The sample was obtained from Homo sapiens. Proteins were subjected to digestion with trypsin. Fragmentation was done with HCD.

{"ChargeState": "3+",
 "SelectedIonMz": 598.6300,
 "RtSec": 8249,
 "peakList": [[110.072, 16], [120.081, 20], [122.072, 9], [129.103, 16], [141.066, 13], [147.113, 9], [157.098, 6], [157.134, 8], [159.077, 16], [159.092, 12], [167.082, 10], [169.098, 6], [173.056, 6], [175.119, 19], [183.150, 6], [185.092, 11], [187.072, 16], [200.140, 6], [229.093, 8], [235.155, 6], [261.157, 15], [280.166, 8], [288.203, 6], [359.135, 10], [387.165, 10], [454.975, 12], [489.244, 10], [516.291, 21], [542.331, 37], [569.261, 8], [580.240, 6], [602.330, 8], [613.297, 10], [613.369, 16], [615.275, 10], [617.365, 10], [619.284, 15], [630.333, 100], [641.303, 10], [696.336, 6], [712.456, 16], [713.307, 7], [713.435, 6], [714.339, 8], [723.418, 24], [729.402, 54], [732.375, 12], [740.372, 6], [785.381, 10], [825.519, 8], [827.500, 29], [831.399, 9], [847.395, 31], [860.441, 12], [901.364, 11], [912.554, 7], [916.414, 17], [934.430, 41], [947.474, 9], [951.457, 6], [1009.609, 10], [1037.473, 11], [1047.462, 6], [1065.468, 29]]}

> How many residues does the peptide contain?
Number of residues: 15.

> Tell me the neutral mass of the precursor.
That works out to 1792.868 Da: (m/z − 1.00728) × 3.

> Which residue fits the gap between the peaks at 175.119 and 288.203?
The spacing of 113.084 matches leucine or isoleucine (L/I), whose residue mass is 113.084.

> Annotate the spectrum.
y1 at 175.119, y2 at 288.203, y4 at 516.291, y5 at 630.333, y6 at 729.402, y7 at 860.441, y8 at 947.474, b5 at 619.284, b6 at 732.375, b7 at 847.395, b8 at 934.430, b9 at 1065.468, b8-H2O at 916.414, b9-H2O at 1047.462, a9 at 1037.473, int(NN) at 229.093, imm. F at 120.081

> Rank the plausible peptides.
- FARDELDSMVNNNIR, very likely

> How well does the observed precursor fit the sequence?
A theoretical m/z of 598.6248 puts the error at +8.7 ppm.